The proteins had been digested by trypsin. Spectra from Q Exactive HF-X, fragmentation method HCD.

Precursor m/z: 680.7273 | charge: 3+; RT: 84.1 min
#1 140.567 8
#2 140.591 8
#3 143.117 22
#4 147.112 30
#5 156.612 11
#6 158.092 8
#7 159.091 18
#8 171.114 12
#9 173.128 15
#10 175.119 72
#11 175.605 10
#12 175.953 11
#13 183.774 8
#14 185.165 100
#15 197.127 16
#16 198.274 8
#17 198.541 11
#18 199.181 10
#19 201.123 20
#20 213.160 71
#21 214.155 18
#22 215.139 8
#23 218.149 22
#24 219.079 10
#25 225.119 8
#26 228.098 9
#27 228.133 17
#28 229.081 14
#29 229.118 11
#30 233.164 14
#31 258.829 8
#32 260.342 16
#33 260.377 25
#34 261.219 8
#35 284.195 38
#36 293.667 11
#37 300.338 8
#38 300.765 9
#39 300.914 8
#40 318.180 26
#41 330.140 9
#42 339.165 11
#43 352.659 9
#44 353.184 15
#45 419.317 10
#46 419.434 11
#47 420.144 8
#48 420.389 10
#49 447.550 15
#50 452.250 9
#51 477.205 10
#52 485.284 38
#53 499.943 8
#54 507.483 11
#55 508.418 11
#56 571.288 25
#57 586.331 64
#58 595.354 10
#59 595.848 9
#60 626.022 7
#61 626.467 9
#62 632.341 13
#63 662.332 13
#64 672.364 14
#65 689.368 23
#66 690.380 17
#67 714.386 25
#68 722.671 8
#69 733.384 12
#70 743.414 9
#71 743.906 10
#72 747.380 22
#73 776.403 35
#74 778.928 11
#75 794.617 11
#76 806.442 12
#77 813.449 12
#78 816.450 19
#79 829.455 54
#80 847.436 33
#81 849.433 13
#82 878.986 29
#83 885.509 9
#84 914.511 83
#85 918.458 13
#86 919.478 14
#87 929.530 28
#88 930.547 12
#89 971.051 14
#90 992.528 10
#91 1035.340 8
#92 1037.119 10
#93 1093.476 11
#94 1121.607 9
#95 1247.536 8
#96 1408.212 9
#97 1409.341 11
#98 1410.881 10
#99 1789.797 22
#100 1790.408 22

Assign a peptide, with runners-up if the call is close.
VLAVTAIRENLISALEEAK (almost certain)

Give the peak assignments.
y(1) +K	147.112
y(2) +A	218.149
y(7)	747.380
y(13)^2	743.414
y(14)^2 +A	778.928
y(15)^2 +T	829.455
y(16)^2 +V	878.986
y(16)^3	586.331
y(17)^2 +A	914.511
y(18)^2 +L	971.051
b(2) +VL	213.160
b(3) +A	284.195
y(2)-17	201.123
a(2)	185.165